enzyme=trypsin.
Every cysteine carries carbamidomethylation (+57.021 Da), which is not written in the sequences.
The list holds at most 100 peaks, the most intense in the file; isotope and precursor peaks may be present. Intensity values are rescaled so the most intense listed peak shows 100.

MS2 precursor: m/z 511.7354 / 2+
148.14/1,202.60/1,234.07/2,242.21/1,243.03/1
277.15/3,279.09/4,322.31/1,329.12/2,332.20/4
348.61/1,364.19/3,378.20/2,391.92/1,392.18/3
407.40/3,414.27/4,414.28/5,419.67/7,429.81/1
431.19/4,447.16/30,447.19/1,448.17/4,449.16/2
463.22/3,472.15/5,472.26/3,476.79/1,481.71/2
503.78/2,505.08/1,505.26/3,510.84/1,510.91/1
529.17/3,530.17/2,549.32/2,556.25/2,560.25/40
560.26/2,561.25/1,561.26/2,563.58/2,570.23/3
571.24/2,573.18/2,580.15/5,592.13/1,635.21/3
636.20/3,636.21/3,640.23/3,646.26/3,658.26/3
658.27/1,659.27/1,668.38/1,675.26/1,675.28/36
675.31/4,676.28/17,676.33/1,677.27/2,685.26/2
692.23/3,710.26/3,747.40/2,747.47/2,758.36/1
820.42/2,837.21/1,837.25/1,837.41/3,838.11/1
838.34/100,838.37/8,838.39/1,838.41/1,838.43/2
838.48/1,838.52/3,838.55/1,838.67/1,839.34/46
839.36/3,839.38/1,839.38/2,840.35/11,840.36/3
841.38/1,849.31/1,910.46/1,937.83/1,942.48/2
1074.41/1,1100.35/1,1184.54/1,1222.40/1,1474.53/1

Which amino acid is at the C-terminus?
It is lysine (K).

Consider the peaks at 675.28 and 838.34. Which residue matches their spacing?
It works out to 163.06, which fits tyrosine (Y) (residue mass 163.06).

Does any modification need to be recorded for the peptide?
Yes - phosphorylation on Y6.

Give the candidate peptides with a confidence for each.
AIYDIY[Phospho]GK [95%]

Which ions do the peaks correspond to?
y3 447.16, y4 560.25, y5 675.28, y6 838.34, y6²⁺ 419.67, b4 463.22, y5-NH3 658.26, int IY 277.15, int IYD 392.18, int DIY[Phospho] 472.15, int DIY[Phospho]G 529.17, int YDIY[Phospho] 635.21, y3 iso1 448.17, int DIY[Phospho]G iso1 530.17, y4 iso1 561.25, y5 iso1 676.28

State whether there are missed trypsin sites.
Count: 0.